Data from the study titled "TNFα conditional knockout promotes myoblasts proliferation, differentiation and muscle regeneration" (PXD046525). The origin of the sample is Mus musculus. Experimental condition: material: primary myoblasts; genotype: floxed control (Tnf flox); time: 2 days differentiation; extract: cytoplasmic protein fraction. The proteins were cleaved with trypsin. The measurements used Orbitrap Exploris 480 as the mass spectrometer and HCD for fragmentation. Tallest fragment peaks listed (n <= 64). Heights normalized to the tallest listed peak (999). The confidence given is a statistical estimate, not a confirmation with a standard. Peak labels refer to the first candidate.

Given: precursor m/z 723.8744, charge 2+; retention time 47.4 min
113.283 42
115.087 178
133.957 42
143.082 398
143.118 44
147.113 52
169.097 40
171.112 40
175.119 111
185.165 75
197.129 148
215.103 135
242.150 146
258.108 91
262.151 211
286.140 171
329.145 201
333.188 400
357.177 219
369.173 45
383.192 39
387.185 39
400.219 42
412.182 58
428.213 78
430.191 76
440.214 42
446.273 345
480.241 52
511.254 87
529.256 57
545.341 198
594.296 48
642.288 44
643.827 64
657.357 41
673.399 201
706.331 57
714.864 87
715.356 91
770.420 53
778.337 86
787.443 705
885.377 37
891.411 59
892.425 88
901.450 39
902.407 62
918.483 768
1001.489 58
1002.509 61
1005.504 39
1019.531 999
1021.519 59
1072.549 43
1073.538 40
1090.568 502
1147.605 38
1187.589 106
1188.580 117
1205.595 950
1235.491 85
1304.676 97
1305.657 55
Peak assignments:
175.119,y1+
262.151,y2+
333.188,y3+
446.273,y4+
545.341,y5+
673.399,y6+
787.443,y7+
918.483,y8+
1019.531,y9+
1090.568,y10+
1205.595,y11+
143.082,b2+
242.150,b3+
357.177,b4+
428.213,b5+
902.407,b9+
770.420,y7-NH3+
901.450,y8-NH3+
1002.509,y9-NH3+
1072.549,y10-H2O+
1073.538,y10-NH3+
1187.589,y11-H2O+
1188.580,y11-NH3+
594.296,y11-H2O++
643.827,y12-H2O++
511.254,b6-H2O+
642.288,b7-H2O+
885.377,b9-NH3+
115.087,a2+
400.219,a5+
714.864,p-H2O++
715.356,p-NH3++
143.118,internal-AV-CO
171.112,internal-AV
215.103,internal-VD
286.140,internal-AVD
387.185,internal-VDAT
Top hit: AAVDATMNQVLASR
Match probability: 99%
Competing matches: -
Chemical formula: C59H103N19O21S
Mass error: +3.2 ppm
Share of listed intensity explained: 81%
Cleavages seen: 12 of 13
From protein: Protein disulfide-isomerase A6 (Pdia6, Q3TML0)
Position in protein: 223-236
Stretches of unproven order: none